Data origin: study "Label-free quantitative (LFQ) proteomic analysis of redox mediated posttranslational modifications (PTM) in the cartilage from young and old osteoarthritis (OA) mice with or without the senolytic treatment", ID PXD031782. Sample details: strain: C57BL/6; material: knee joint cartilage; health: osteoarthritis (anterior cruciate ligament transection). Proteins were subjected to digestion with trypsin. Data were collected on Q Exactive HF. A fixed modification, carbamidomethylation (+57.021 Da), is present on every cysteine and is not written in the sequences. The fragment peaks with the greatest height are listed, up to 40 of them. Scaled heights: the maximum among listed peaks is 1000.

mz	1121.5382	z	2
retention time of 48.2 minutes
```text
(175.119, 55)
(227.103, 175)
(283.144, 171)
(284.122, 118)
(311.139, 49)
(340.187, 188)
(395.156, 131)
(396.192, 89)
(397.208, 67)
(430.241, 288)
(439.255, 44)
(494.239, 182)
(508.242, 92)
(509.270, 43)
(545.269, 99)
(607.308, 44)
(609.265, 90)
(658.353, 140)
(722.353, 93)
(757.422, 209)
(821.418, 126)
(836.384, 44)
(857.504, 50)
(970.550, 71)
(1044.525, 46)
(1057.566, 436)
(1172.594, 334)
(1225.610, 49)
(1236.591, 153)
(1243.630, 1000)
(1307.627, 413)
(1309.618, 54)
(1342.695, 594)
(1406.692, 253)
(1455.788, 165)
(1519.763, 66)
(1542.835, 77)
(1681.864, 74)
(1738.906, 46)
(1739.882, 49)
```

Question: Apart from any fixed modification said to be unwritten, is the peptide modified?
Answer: Yes, as follows: oxidation on M19.

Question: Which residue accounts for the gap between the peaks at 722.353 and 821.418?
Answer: The spacing of 99.065 matches valine (V), whose residue mass is 99.068.

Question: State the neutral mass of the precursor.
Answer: M = (m/z − 1.00728) × 2 = 2241.062 Da.

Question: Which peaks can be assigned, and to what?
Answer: 175.119: y1 +R | 494.239: y4 +TAM[Oxidation] | 609.265: y5 +D | 722.353: y6 +L | 821.418: y7 +V | 1236.591: y11 | 1307.627: y12 +A | 1406.692: y13 +V | 1519.763: y14 +L | 311.139: b2 +FY | 836.384: b7 | 430.241: y4-CH4SO | 545.269: y5-CH4SO | 658.353: y6-CH4SO | 757.422: y7-CH4SO | 1057.566: y10-CH4SO | 1172.594: y11-CH4SO | 1243.630: y12-CH4SO | 1342.695: y13-CH4SO | 1455.788: y14-CH4SO | 1738.906: y17-CH4SO | 283.144: a2 | 284.122: internal-EGP | 340.187: internal-PEL | 397.208: internal-GPEL | 439.255: internal-PELV

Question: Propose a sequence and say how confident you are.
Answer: FYEGPELVADSNVVLDTAM[Oxidation]R (confident)